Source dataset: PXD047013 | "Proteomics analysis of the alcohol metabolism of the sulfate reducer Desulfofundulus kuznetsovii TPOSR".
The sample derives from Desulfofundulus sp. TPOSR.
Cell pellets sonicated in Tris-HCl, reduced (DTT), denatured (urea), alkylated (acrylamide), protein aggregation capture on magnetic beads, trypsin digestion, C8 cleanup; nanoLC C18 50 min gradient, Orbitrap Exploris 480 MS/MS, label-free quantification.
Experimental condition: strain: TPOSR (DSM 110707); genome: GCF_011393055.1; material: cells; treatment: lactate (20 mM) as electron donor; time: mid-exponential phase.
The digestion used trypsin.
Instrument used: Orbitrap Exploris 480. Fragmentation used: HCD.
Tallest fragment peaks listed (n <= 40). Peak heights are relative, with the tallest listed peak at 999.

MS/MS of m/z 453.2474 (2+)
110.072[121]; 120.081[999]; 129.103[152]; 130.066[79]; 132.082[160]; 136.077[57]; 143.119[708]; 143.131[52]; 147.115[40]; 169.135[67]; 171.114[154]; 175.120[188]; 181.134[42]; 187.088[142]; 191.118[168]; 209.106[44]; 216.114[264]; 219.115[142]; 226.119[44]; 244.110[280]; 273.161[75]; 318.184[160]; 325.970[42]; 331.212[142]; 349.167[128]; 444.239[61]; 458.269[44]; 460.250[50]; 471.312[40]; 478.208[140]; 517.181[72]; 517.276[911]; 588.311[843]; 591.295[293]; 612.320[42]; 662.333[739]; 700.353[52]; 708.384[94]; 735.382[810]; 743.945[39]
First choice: GLFAAGDVR
ID confidence: 0.50
Other contenders: GIFAAGDVR (0.50)
Observed mass: 904.480 Da
Peak labels, taking the likeliest candidate: 175.120 = y1, 588.311 = y6, 735.382 = y7, 171.114 = b2, 318.184 = b3, 460.250 = b5, 517.276 = b6, 143.119 = a2, 444.239 = parent-H2O(2+), 191.118 = internal-FA-CO, 219.115 = internal-FA, 120.081 = imm F